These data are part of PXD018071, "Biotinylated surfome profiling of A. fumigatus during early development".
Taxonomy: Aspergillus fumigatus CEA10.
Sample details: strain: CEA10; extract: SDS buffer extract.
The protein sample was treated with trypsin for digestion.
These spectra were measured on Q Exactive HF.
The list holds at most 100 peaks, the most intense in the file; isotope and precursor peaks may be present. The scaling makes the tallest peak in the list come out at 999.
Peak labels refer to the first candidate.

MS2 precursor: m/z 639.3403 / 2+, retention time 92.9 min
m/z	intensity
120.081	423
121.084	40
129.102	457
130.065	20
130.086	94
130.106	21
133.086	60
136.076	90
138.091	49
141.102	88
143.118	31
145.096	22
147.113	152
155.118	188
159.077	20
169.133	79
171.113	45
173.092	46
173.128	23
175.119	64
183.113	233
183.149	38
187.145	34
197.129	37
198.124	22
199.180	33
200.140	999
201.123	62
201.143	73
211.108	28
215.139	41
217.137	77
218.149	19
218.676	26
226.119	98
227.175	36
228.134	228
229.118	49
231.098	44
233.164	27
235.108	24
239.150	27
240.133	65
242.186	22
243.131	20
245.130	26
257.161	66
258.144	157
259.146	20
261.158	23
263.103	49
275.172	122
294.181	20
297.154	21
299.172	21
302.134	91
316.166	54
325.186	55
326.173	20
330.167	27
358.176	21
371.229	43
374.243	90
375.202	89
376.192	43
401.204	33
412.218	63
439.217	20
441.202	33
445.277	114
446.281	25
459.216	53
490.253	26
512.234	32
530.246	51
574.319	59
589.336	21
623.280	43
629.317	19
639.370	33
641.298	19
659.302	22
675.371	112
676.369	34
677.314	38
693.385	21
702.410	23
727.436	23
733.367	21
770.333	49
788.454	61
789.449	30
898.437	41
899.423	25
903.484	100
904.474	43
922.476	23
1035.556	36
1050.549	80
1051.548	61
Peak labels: 147.113: y1 +K; 275.172: y2 +Q; 374.243: y3 +V; 445.277: y4 +A; 574.319: y5 +E; 675.371: y6 +T; 788.454: y7 +L; 903.484: y8 +D; 1050.549: y9 +F; 228.134: b2 +NL; 375.202: b3 +F; 129.102: y1-H2O; 130.086: y1-NH3; 257.161: y2-H2O; 258.144: y2-NH3; 211.108: b2-NH3; 358.176: b3-NH3; 200.140: a2; 143.118: internal-AV-CO; 171.113: internal-AV; 187.145: internal-LT-CO; 197.129: internal-LT-H2O; 201.123: internal-DL-CO; 215.139: internal-LT; 229.118: internal-DL; 231.098: internal-TE; 233.164: internal-LF-CO; 235.108: internal-FD-CO; 261.158: internal-LF; 263.103: internal-FD; 299.172: internal-AVQ; 302.134: internal-TEA; 330.167: internal-DLT; 401.204: internal-TEAV; 120.081: imm F; 121.084: imm F iso1; 130.106: y1-H2O iso1; 201.143: a2 iso1; 259.146: y2-NH3 iso1; 446.281: y4 iso1; 676.369: y6 iso1; 1051.548: y9 iso1
Peptide call: NLFDLTEAVQK (secure, 99%)
Modifications: none | Molecular formula: C57H92N14O19 | Matched intensity: 63% | Bond coverage: 9 of 10 | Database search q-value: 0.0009 | Protein match: Ketol-acid reductoisomerase, mitochondrial (ILV2_1, A0A8H4IFC2) | Protein's organism: Aspergillus fumigatus | Measured neutral mass: 1276.666 Da